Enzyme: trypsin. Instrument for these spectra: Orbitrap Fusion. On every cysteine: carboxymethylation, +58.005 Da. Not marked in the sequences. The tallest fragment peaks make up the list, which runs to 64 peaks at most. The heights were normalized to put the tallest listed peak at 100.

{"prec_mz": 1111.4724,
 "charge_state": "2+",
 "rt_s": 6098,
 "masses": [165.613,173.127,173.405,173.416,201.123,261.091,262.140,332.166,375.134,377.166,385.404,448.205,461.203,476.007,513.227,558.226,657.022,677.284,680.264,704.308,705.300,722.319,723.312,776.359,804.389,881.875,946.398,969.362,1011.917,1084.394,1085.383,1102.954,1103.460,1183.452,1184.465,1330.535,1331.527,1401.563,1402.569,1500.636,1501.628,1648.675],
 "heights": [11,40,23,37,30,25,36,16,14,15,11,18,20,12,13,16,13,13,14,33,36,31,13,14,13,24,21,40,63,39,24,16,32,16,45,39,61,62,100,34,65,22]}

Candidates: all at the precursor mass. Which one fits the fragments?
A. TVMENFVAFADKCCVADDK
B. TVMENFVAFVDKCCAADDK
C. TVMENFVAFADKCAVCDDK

B, peptide TVMENFVAFVDKCCAADDK. For the b and y ions, the match counts are 11 for A, 14 for B and 10 for C.

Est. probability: 0.99
Identified fragments: 262.140 (y2), 377.166 (y3), 448.205 (y4), 680.264 (y6), 969.362 (y8), 1084.394 (y9), 1183.452 (y10), 1330.535 (y11), 1401.563 (y12), 1500.636 (y13), 201.123 (b2), 332.166 (b3), 461.203 (b4), 722.319 (b6), 558.226 (b5-NH3), 704.308 (b6-H2O), 705.300 (b6-NH3), 173.127 (a2), 1102.954 (parent-NH3++), 261.091 (int(ME)), 375.134 (int(MEN)), 1103.460 (parent-NH3++ isotope), 1331.527 (y11 isotope), 1402.569 (y12 isotope)